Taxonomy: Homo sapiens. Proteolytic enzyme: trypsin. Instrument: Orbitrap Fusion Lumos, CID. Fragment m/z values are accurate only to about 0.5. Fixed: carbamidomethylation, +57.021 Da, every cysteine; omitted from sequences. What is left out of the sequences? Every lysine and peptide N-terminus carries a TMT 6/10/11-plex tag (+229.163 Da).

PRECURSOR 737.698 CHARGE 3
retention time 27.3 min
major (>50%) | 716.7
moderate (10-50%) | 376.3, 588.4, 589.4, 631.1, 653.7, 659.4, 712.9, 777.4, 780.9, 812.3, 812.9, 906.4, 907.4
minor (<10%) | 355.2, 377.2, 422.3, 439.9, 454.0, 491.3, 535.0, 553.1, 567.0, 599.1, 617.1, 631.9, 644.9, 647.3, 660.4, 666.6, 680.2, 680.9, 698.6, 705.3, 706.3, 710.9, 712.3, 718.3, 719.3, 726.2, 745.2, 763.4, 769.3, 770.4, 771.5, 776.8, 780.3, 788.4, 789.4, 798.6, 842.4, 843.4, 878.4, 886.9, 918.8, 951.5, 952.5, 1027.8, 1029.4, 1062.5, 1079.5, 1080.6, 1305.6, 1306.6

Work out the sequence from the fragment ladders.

Charge 3+ and m/z 737.698 put the neutral mass of the precursor at 2210.072 Da.

y series | from C-terminus | start H2O + H+ (19.018):
y1 376.3: +357.3 = K(+229.16)
y2 491.3: +115.0 = D
y3 588.4: +97.1 = P
y4 659.4: +71.0 = A
y5 788.4: +129.0 = E
y6 951.5: +163.1 = Y
y7 1079.5: +128.0 = Q
y9 1305.6: +226.1 = a gap that fits E + P, or L/I + L/I (order open)
Mass difference, last y ion to MH+: 905.5 = an open gap

b ions, from the N-terminus, starting at a proton (1.007):
b1 377.2: +376.2 = tentatively F, or M(+15.99), after taking off the terminal +229.16
b? 769.3: +392.1 = an open gap
b? 906.4: +137.1 = H

Combined: [376.2][392.1]H[226.1]QYEAPDK. These steps give only the mass of each gap.

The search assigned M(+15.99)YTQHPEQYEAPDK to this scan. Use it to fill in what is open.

(+229.16)-M(+15.99) accounts for the 376.2 gap (calc. 376.198).
YTQ accounts for the 392.1 gap (calc. 392.170).
PE accounts for the 226.1 gap (calc. 226.095).
The peptide's calculated mass is 2210.072 Da.

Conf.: 99%
Fragment matches:
376.3 y1
491.3 y2
588.4 y3
659.4 y4
788.4 y5
951.5 y6
1079.5 y7
1305.6 y9
653.7 y9++
377.2 b1
769.3 b4
906.4 b5
454.0 b5++
567.0 b7++
631.1 b8++
712.3 b9++
812.3 b11++
918.8 b13++
589.4 y3 isotope
660.4 y4 isotope
789.4 y5 isotope
907.4 b5 isotope